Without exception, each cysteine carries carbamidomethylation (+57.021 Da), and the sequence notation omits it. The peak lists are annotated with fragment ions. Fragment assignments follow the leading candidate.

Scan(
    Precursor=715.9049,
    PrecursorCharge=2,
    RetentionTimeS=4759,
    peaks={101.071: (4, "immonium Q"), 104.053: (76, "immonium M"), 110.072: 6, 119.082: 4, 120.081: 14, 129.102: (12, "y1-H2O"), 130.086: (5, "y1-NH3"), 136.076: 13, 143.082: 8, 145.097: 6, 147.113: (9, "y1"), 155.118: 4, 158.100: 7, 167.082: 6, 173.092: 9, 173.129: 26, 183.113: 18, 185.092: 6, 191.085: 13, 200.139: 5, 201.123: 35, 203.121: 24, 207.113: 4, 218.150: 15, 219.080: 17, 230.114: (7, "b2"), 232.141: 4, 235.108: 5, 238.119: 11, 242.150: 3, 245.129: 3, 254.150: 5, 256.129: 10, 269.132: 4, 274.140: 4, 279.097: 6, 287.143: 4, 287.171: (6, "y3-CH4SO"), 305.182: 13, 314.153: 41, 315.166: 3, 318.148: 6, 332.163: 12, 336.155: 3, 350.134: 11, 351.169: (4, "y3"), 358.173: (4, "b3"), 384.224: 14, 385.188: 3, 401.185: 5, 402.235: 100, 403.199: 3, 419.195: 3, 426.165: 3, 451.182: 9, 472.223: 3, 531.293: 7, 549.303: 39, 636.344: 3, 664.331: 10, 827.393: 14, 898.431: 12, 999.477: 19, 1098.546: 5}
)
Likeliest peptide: TQQIGVIGLAVM[Oxidation]GK
ID confidence: 90%
Modifications: oxidation on M12 | Formula: C62H111N17O19S | Calculated monoisotopic mass: 1429.7963 Da | Share of listed intensity explained: 16% | Bond coverage: 4 of 13 | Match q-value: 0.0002 | Protein: 6-phosphogluconate dehydrogenase, decarboxylating (gnd, Q931R3) | Protein positions: 2-15 | Organism: Staphylococcus aureus

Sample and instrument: Organism: Staphylococcus aureus. Experimental condition: strain: SA191REV (sequence type 239); material: cells; medium: LB. Proteolysis: trypsin. The mass spectrometer was Q Exactive HF.